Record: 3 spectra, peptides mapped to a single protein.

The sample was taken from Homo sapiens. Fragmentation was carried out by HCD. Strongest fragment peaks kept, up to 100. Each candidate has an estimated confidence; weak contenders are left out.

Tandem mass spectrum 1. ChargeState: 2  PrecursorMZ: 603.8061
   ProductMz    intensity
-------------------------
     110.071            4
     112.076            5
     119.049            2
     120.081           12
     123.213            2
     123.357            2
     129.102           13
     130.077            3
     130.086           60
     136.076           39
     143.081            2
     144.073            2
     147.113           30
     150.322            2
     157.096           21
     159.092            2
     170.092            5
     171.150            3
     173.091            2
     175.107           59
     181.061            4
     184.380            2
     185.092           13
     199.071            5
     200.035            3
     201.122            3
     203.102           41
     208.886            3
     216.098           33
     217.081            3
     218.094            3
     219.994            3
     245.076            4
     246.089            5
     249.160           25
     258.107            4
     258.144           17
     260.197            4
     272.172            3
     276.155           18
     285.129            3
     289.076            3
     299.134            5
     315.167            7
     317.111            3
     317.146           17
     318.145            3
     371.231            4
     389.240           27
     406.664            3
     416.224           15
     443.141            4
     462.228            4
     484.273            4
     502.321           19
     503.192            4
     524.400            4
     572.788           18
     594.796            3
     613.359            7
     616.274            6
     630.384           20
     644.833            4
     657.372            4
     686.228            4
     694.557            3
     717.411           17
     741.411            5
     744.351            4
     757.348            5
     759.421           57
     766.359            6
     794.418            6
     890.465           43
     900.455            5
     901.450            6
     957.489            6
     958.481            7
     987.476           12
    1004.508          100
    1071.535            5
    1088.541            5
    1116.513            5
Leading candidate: TTNMEQLLEK (secure)
Fragment annotation:
m/z 129.10: y1-H2O
m/z 130.09: y1-NH3
m/z 147.11: y1
m/z 175.11: a2
m/z 185.09: b2-H2O
m/z 203.10: b2
m/z 216.10: internal TN
m/z 218.09: internal NM-CO
m/z 246.09: internal NM
m/z 258.11: internal EQ
m/z 258.14: y2-H2O
m/z 276.16: y2
m/z 299.13: b3-H2O
m/z 317.15: b3
m/z 371.23: y3-H2O
m/z 389.24: y3
m/z 484.27: internal EQLL
m/z 502.32: y4
m/z 503.19: internal NMEQ
m/z 594.80: precursor-H2O²⁺
m/z 613.36: y5-NH3
m/z 630.38: y5
m/z 741.41: y6-H2O
m/z 759.42: y6
m/z 890.47: y7
m/z 987.48: y8-NH3
m/z 1004.51: y8

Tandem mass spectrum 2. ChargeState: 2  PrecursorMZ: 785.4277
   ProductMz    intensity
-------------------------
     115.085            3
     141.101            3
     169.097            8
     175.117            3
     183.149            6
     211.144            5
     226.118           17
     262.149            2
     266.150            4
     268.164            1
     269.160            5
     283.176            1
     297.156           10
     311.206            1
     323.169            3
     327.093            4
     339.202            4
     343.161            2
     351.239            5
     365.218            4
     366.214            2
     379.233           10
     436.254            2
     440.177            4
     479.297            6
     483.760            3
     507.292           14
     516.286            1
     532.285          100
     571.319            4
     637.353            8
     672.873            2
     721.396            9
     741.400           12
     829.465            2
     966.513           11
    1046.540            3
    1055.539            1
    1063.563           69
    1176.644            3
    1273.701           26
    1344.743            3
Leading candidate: GAPAPLPPQPQNGLGR (secure)
Fragment annotation:
m/z 141.10: internal AP-CO
m/z 169.10: internal AP
m/z 175.12: y1
m/z 183.15: internal PL-CO
m/z 211.14: internal PL
m/z 226.12: b3
m/z 266.15: internal PAP
m/z 269.16: a4
m/z 297.16: b4
m/z 323.17: internal PPQ
m/z 379.23: internal PAPL
m/z 436.25: internal LPPQ
m/z 479.30: a6
m/z 483.76: y9²⁺
m/z 507.29: b6
m/z 516.29: y5
m/z 532.29: y10²⁺
m/z 637.35: y12²⁺
m/z 672.87: y13²⁺
m/z 721.40: y14²⁺
m/z 741.40: y7
m/z 966.51: y9
m/z 1046.54: y10-NH3
m/z 1063.56: y10
m/z 1176.64: y11
m/z 1273.70: y12
m/z 1344.74: y13

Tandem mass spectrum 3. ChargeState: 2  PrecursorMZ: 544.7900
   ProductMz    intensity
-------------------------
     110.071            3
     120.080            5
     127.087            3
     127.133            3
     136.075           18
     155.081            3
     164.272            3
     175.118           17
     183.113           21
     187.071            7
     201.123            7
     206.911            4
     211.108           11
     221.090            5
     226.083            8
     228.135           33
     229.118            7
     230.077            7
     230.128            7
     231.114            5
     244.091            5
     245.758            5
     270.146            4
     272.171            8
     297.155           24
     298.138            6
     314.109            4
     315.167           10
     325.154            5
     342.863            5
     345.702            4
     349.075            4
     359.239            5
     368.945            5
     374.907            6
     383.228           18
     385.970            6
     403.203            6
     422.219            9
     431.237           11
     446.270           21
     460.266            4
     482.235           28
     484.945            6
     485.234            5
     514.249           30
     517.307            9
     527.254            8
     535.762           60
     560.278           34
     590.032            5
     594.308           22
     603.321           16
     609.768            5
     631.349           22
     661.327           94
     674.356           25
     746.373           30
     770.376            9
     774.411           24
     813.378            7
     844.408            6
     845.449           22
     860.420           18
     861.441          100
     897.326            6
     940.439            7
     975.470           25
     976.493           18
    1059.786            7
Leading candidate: LNSLTEQQR (secure)
Fragment annotation:
m/z 175.12: y1
m/z 183.11: internal SL-H2O
m/z 201.12: internal SL
m/z 211.11: b2-NH3
m/z 228.14: b2
m/z 297.16: b3-H2O
m/z 298.14: b3-NH3
m/z 315.17: b3
m/z 422.22: y7-H2O²⁺
m/z 431.24: y3
m/z 560.28: y4
m/z 661.33: y5
m/z 774.41: y6
m/z 861.44: y7

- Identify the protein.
  Protein AF-17 (MLLT6, P55198).

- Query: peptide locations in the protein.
  TTNMEQLLEK (700-709), GAPAPLPPQPQNGLGR (853-868), LNSLTEQQR (929-937).

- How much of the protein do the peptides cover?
  Sequence coverage: 35/1093 residues, 3%.